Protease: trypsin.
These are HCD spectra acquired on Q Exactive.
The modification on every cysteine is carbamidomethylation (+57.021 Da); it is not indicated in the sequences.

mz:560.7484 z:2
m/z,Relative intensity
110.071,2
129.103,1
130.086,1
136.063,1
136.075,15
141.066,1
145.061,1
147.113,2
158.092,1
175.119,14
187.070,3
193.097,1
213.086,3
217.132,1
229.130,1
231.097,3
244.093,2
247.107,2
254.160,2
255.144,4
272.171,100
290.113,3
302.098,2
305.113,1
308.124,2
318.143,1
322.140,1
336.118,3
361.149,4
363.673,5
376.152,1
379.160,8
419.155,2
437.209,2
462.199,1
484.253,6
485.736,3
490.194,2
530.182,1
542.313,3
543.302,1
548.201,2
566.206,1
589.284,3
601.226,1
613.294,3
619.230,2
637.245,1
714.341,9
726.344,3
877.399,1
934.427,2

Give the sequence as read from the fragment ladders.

With m/z 560.7484 and charge 2+, the precursor has a neutral mass of 1119.482 Da.

Reading from the C-terminal end, the y series starts at water plus a proton (19.018):
y1 175.119: +156.101 = R
y2 272.171: +97.052 = P
y4 484.253: +212.082 = a gap that may be D + P (this step gives no order)
y5 613.294: +129.041 = E
y6 714.341: +101.047 = T
y7 877.399: +163.058 = Y
y8 934.427: +57.028 = G
From the last y ion to the intact peptide (MH+): 186.06 = a gap that may be W, or A + D, or E + G (this step gives no order)

b fragments, read from the N-terminus, starting with one proton (1.007):
b? 187.070: +186.063 = a gap that may be W, or A + D, or E + G (this step gives no order)
b? 244.093: +57.023 = G
b? 637.245: +393.152 = a gap, not read here

Reading, N- to C-terminus: [186.063]GYTE[212.082]PR (unresolved stretches are given as masses).

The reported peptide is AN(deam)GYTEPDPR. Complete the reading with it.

186.063 = AN(deam) (calculated 186.064)
212.082 = PD (calculated 212.080)
Calculated mass 1119.483 Da; observed 1119.482 Da.

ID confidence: 98%
Labelled peaks: [(136.075, "immonium Y"), (158.092, "y1-NH3"), (175.119, "y1"), (187.070, "b2"), (213.086, "internal PD"), (231.097, "internal TE"), (244.093, "b3"), (254.160, "y2-H2O"), (255.144, "y2-NH3"), (272.171, "y2"), (322.140, "internal GYT"), (336.118, "internal N(deam)GY"), (484.253, "y4"), (490.194, "b5-H2O"), (613.294, "y5"), (619.230, "b6-H2O"), (637.245, "b6"), (714.341, "y6"), (877.399, "y7"), (934.427, "y8")]